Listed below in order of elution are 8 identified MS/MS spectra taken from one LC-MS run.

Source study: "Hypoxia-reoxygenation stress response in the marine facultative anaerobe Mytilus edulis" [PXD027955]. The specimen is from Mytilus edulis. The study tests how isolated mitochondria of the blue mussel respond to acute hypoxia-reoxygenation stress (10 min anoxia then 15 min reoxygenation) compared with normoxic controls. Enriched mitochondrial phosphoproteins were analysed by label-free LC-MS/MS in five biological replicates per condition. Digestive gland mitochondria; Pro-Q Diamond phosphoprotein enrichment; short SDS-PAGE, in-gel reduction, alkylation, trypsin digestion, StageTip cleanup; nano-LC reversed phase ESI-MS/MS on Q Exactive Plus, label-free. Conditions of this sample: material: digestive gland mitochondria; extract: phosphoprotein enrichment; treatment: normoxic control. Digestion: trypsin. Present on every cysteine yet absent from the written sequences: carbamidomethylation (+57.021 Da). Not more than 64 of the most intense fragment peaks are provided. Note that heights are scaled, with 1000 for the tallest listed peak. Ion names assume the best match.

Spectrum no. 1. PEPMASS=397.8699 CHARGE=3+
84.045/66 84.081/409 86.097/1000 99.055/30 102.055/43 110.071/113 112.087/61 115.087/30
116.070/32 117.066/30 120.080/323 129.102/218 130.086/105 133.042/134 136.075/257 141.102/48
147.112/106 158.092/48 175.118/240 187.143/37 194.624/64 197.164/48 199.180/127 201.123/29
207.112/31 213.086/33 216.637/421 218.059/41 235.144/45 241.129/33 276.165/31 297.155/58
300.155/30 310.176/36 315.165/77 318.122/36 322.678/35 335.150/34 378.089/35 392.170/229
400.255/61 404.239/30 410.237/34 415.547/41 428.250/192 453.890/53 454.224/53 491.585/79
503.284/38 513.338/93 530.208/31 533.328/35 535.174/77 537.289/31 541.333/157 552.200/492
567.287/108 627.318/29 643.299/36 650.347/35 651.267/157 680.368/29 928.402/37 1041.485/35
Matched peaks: 86.097 is imm L/I; 552.200 is y4; 84.081 is imm K-NH3; 175.118 is y1; 392.170 is y3; 428.250 is b4; 651.267 is y5; 541.333 is b5; 133.042 is imm C(cam); 513.338 is a5; 315.165 is b3; 535.174 is y4-NH3; 400.255 is a4; 112.087 is imm R-NH3; 297.155 is b3-H2O; 158.092 is y1-NH3; 218.059 is int CG; 318.122 is y2-NH3; 378.089 is int CGC; 410.237 is b4-H2O; 335.150 is y2; 300.155 is int ADL
First choice: KADLIVCGCR
Confidence in the match: 99%
Modifications: only the fixed ones; Precursor mass error: -1.8 ppm; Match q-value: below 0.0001; Measured neutral mass: 1190.588 Da

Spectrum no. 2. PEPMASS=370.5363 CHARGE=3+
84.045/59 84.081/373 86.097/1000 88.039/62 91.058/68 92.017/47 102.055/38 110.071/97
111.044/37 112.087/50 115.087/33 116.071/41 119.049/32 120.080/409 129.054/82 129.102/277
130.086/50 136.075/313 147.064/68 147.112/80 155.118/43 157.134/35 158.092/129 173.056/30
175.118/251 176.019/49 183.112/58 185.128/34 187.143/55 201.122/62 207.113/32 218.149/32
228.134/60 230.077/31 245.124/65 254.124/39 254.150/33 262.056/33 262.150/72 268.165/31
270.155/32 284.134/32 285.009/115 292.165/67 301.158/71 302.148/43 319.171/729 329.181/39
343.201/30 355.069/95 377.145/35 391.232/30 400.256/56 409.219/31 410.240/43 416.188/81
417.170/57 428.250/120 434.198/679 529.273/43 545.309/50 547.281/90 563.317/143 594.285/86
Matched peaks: 86.097 is imm L/I; 319.171 is y3; 434.198 is y4; 84.081 is imm K-NH3; 136.075 is imm Y; 175.118 is y1; 563.317 is b5; 158.092 is y1-NH3; 547.281 is y5; 416.188 is y4-H2O; 262.150 is y2; 301.158 is y3-H2O; 292.165 is b2; 245.124 is y2-NH3; 201.122 is int VT; 88.039 is imm D; 183.112 is int VT-H2O; 417.170 is y4-NH3; 400.256 is int KVTA; 545.309 is b5-H2O; 112.087 is imm R-NH3; 302.148 is y3-NH3; 529.273 is y5-H2O; 157.134 is int AL-CO; 185.128 is int AL; 391.232 is b3; 173.056 is int DG
First choice: YKVTALDGSR
Confidence in the match: 98%
Modifications: none; Precursor mass error: -0.5 ppm; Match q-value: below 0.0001; Measured neutral mass: 1108.587 Da

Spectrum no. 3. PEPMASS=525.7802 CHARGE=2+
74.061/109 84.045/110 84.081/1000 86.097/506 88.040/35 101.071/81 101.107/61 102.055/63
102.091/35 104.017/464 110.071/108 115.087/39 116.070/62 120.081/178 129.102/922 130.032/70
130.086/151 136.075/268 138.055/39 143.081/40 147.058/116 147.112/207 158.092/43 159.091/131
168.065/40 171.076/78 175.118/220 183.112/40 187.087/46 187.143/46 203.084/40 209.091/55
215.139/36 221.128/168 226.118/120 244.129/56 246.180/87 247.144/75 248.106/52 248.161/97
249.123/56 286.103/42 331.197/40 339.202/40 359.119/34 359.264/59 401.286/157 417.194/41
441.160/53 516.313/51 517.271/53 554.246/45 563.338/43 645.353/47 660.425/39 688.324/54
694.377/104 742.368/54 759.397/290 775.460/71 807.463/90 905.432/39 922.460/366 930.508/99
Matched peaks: 84.081 is imm K-NH3; 86.097 is imm L/I; 922.460 is y7; 759.397 is y6; 136.075 is imm Y; 175.118 is y1; 401.286 is y3; 84.045 is imm E-H2O; 102.055 is imm E; 101.107 is a1; 742.368 is y6-NH3; 517.271 is parent-NH3 2+; 516.313 is y4; 645.353 is y5; 158.092 is y1-NH3; 905.432 is y7-NH3; 88.040 is imm D; 359.119 is int NED
First choice: KYNEDLLR
Confidence in the match: 99%
Modifications: none; Precursor mass error: -4.5 ppm; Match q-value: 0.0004; Measured neutral mass: 1049.546 Da

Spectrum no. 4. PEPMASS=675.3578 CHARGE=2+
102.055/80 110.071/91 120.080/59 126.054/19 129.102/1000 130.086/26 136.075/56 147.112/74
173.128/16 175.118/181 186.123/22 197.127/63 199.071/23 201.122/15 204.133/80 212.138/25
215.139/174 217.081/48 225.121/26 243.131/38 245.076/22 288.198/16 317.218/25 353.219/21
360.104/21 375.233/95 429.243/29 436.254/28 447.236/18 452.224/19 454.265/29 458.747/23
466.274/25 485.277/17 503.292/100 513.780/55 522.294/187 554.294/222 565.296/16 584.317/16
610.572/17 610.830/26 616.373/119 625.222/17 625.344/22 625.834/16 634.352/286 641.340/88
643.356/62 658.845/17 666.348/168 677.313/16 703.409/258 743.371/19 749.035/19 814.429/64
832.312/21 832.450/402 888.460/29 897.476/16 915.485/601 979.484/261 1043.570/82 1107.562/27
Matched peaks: 915.485 is y8-CH4SO; 832.450 is y7; 979.484 is y8; 703.409 is y6; 554.294 is y9 2+; 522.294 is y9-CH4SO 2+; 175.118 is y1; 215.139 is a2; 666.348 is parent-H2O 2+; 616.373 is y5; 503.292 is y4; 375.233 is y3; 102.055 is a1; 814.429 is y7-H2O; 643.356 is parent-CH4SO 2+; 243.131 is b2; 454.265 is b4-CH4SO; 1107.562 is y9; 610.830 is y10 2+; 225.121 is b2-H2O; 353.219 is b3-H2O; 485.277 is y4-H2O; 288.198 is y2
First choice: ELKM(ox)ESLQSIR
Confidence in the match: 99%
Modifications: oxidation on M4; Precursor mass error: -0.7 ppm; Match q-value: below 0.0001; Measured neutral mass: 1348.701 Da

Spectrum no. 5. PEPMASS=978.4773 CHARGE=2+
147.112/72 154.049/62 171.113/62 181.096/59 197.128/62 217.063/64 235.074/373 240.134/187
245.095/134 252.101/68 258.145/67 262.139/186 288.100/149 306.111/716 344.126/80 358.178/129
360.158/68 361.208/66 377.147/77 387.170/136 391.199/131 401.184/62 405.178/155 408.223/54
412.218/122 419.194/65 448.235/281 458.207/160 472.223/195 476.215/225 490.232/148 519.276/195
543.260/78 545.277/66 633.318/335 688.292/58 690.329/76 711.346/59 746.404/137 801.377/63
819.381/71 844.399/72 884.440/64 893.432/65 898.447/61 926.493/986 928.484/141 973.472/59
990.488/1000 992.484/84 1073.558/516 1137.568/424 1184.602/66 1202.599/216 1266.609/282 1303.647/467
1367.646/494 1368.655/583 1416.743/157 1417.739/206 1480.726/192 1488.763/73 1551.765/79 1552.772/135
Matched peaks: 990.488 is y9; 926.493 is y9-CH4SO; 306.111 is int SM(ox)A; 1368.655 is y12 isotope; 1073.558 is y10-CH4SO; 1367.646 is y12; 1303.647 is y12-CH4SO; 1137.568 is y10; 235.074 is int SM(ox); 633.318 is y6; 1266.609 is y11; 448.235 is y4; 476.215 is b5; 1202.599 is y11-CH4SO; 472.223 is int PM(ox)LN; 519.276 is y5; 1480.726 is y13; 240.134 is b3-H2O; 262.139 is y2; 458.207 is b5-H2O; 405.178 is b4; 288.100 is int SM(ox)A-H2O; 746.404 is y7; 387.170 is b4-H2O; 1552.772 is y14 isotope; 245.095 is int PM(ox); 358.178 is int PM(ox)L; 412.218 is b5-CH4SO; 1551.765 is y14; 543.260 is int PM(ox)LNA; 147.112 is y1; 819.381 is b8; 258.145 is b3; 361.208 is y3; 419.194 is int SM(ox)AL; 893.432 is y8; 217.063 is int SM(ox)-H2O; 801.377 is b8-H2O; 171.113 is b2; 973.472 is y9-NH3
First choice: AVSM(ox)ALTEFPM(ox)LNASVDK
Confidence in the match: 99%
Modifications: oxidation on M4 and oxidation on M11; Precursor mass error: +1.0 ppm; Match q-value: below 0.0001; Measured neutral mass: 1954.940 Da

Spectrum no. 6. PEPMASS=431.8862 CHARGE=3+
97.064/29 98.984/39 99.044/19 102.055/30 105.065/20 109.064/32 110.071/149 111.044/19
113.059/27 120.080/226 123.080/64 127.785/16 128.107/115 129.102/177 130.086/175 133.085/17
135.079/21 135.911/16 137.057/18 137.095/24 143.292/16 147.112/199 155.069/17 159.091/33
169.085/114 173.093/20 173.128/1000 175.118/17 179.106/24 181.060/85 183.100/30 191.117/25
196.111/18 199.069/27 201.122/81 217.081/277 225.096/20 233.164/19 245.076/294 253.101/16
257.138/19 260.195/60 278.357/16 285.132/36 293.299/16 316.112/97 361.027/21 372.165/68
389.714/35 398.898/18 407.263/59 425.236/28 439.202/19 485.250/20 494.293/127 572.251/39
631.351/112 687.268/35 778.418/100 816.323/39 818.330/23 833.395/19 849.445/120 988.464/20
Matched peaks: 173.128 is a2; 245.076 is int DE; 217.081 is int DE-CO; 120.080 is imm F; 147.112 is y1; 129.102 is y1-H2O; 130.086 is y1-NH3; 110.071 is imm H; 494.293 is y4; 631.351 is y5; 778.418 is y6; 316.112 is int DEA; 201.122 is b2; 372.165 is int FHS; 260.195 is y2; 407.263 is y3; 285.132 is int FH; 389.714 is y6 2+; 102.055 is imm E; 425.236 is y7 2+; 485.250 is int HSFL; 225.096 is int HS; 257.138 is int FH-CO
First choice: SIDEAFHSFLK
Confidence in the match: 99%
Modifications: none; Precursor mass error: -2.6 ppm; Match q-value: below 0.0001; Measured neutral mass: 1292.637 Da

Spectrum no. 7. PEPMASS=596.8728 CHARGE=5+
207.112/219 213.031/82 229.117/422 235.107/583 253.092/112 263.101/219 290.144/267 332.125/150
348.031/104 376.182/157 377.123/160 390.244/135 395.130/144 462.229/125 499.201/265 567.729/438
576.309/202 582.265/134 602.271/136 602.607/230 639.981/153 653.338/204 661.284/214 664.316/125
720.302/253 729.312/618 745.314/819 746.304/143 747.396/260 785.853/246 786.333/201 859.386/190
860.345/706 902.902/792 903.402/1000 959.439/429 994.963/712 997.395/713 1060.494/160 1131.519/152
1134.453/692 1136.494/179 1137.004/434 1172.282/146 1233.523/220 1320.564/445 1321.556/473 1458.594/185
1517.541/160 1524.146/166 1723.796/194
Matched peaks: 903.402 is y14 2+ isotope; 745.314 is y5; 902.902 is y14 2+; 997.395 is y7; 994.963 is y16 2+; 860.345 is y6; 1134.453 is y8; 729.312 is y11 2+; 235.107 is int FS; 1321.556 is y10 isotope; 1320.564 is y10; 567.729 is y8 2+; 959.439 is y15 2+; 229.117 is b2; 290.144 is y2; 499.201 is y7 2+; 720.302 is b6; 785.853 is y12 2+; 602.607 is y14 3+ isotope; 1233.523 is y9; 263.101 is int DF; 207.112 is int FS-CO; 859.386 is y13 2+; 376.182 is b3; 602.271 is y14 3+; 253.092 is int HD
First choice: IDFSCPSGQAISFIHSVHHDYYEDR
Confidence in the match: 99%
Modifications: only the fixed ones; Precursor mass error: +1.0 ppm; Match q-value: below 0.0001; Measured neutral mass: 2979.328 Da

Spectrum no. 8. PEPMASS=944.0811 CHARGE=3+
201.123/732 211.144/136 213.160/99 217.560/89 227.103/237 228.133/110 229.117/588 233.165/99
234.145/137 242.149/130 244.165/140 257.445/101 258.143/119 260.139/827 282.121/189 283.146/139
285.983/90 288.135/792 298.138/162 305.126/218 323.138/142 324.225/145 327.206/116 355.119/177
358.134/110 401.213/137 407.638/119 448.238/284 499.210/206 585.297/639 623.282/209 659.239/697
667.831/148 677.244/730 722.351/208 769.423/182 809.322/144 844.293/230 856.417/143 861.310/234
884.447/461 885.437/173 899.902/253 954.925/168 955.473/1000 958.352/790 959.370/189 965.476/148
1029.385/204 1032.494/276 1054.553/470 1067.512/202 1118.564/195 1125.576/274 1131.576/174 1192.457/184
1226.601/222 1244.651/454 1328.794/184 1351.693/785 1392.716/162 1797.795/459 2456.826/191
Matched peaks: 955.473 is y9; 260.139 is a2; 288.135 is b2; 1351.693 is y13; 585.297 is y5; 1054.553 is y10; 884.447 is y8; 1797.795 is y18; 448.238 is y4; 1125.576 is y11; 769.423 is y7; 954.925 is y19-NH3 2+; 298.138 is int PEA; 667.831 is y13-NH3 2+; 234.145 is y2; 401.213 is b3; 242.149 is int AVA
First choice: TWLDACSAQGGGDCPEAVADALHDVSK
Confidence in the match: 90%
Modifications: only the fixed ones; Precursor mass error: -4.2 ppm; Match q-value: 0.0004; Measured neutral mass: 2829.221 Da